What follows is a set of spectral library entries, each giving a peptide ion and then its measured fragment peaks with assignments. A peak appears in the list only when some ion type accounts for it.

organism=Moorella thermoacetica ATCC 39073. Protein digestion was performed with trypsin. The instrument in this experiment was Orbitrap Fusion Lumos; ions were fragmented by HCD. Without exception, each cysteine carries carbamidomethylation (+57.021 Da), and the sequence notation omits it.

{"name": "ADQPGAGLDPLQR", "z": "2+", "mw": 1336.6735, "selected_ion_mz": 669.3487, "mz": [159.076, 175.119, 187.072, 297.119, 511.255, 512.285, 513.316, 567.306, 628.345, 798.447, 869.482, 926.505, 1023.557], "intensity": [11, 33, 20, 10, 13, 30, 100, 14, 12, 29, 15, 32, 56], "annotation": ["a2", "y1", "b2", "b3-18", "internal PGAGLD", "y10^2+", "y4", "y11-18^2+", "y5", "y7", "y8", "y9", "y10"]}
Est. probability: 0.90

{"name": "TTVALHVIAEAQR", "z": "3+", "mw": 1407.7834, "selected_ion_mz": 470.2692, "mz": [110.072, 175.107, 175.120, 185.092, 203.102, 322.188, 374.216, 421.256, 462.257, 503.258, 554.319, 574.296, 603.852, 687.380, 786.450, 923.507], "intensity": [23, 28, 15, 14, 19, 22, 14, 27, 41, 13, 19, 53, 30, 100, 72, 26], "annotation": ["immonium H", "a2", "y1", "b2-18", "b2", "internal ALH", "y3", "internal VALH", "y8^2+", "y4", "y10^2+", "y5", "y11^2+", "y6", "y7", "y8"]}
Est. probability: 0.99

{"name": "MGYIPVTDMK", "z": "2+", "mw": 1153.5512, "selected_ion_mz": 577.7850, "mz": [129.102, 130.087, 136.076, 147.113, 189.069, 278.154, 352.133, 413.201, 494.228, 690.350, 803.435, 1023.523], "intensity": [13, 10, 58, 28, 13, 12, 54, 20, 17, 100, 11, 10], "annotation": ["y1-18", "y1-17", "immonium Y", "y1", "b2", "y2", "b3", "internal PVTD", "y4", "y6", "y7", "y9"]}
Est. probability: 0.99

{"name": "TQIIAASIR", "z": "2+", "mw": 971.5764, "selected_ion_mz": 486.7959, "mz": [158.093, 175.119, 199.181, 202.119, 212.103, 213.087, 214.155, 227.176, 230.114, 242.150, 271.177, 288.204, 298.213, 325.188, 326.171, 343.198, 358.210, 375.235, 427.267, 429.245, 438.273, 446.273, 456.284, 500.284, 517.310, 630.394, 726.451, 743.479, 854.510], "intensity": [3, 10, 3, 4, 5, 2, 1, 2, 71, 2, 2, 2, 2, 4, 2, 14, 3, 4, 5, 2, 2, 13, 2, 2, 48, 75, 2, 100, 8], "annotation": ["y1-17", "y1", "internal II-28", "a2", "b2-18", "b2-17", "internal QI-28", "internal II", "b2", "internal QI", "y2-17", "y2", "internal IIA", "b3-18", "b3-17", "b3", "y3-17", "y3", "y8-18^2+", "y4-17", "b4-18", "y4", "b4", "y5-17", "y5", "y6", "y7-17", "y7", "y8-17"]}
Est. probability: 0.99